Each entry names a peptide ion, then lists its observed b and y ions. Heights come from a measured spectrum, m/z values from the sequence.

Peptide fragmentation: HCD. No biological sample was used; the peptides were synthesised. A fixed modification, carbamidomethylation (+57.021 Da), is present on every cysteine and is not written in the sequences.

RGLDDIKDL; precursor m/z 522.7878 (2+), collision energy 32
132.102 (3) [y1+]
214.130 (60) [b2+]
247.129 (38) [y2+]
327.214 (9) [b3+]
359.685 (19) [y6++]
375.224 (11) [y3+]
399.727 (1) [b7++]
416.227 (6) [y7++]
442.241 (9) [b4+]
444.737 (16) [y8++]
457.241 (40) [b8++]
488.308 (34) [y4+]
557.268 (100) [b5+]
603.335 (17) [y5+]
670.352 (45) [b6+]
718.362 (100) [y6+]
798.447 (15) [b7+]
831.446 (36) [y7+]
888.467 (10) [y8+]
913.474 (2) [b8+]

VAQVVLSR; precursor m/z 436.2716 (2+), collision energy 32
171.113 (32) [b2+]
175.119 (57) [y1+]
237.655 (3) [y4++]
262.151 (21) [y2+]
299.171 (34) [b3+]
375.235 (44) [y3+]
398.240 (5) [b4+]
474.303 (92) [y4+]
573.372 (100) [y5+]
701.430 (69) [y6+]
772.468 (44) [y7+]

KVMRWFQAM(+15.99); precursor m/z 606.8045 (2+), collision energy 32
166.053 (100) [y1+]
228.171 (4) [b2+]
237.090 (50) [y2+]
365.149 (5) [y3+]
424.734 (5) [b6++]
488.763 (15) [b7++]
512.217 (2) [y4+]
515.312 (15) [b4+]
524.281 (16) [b8++]
701.392 (9) [b5+]
848.460 (25) [b6+]
854.398 (6) [y6+]
976.519 (45) [b7+]
985.438 (43) [y7+]
1047.556 (19) [b8+]
1084.507 (21) [y8+]